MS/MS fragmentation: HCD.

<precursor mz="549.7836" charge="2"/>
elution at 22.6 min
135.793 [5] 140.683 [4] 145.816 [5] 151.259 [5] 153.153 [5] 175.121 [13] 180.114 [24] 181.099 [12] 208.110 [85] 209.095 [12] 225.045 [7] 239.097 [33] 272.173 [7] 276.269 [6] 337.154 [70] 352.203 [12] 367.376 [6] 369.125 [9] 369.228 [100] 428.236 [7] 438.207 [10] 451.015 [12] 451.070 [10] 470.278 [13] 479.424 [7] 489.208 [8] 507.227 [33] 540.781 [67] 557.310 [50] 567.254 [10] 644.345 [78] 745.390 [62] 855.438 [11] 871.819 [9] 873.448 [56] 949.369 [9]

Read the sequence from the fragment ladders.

Since the precursor at m/z 549.7836 has charge 2+, its neutral mass is 1097.553 Da.

Beginning at water plus a proton (19.018), read the y ions from the C-terminus:
y1 175.121: +156.103 = R
y2 272.173: +97.052 = P
y3 369.228: +97.055 = P
y4 470.278: +101.050 = T
y5 557.310: +87.032 = S
y6 644.345: +87.035 = S
y7 745.390: +101.045 = T
y8 873.448: +128.058 = Q
Intact peptide (MH+) less the final y ion: 225.11 = a gap, perhaps P + Q

Result: [gap 225.11]QTSSTPPR, incomplete where a mass is shown.

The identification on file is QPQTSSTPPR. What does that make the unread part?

- QP: calculated 225.111, observed 225.11
The whole peptide comes to 1097.547 Da, against 1097.553 measured.

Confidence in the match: 99%
Explained peaks:
175.121 y1
208.110 b2-H2O
209.095 b2-NH3
272.173 y2
337.154 b3-NH3
352.203 y3-NH3
369.228 y3
438.207 b4-NH3
470.278 y4
540.781 parent-H2O++
557.310 y5
644.345 y6
745.390 y7
855.438 y8-H2O
873.448 y8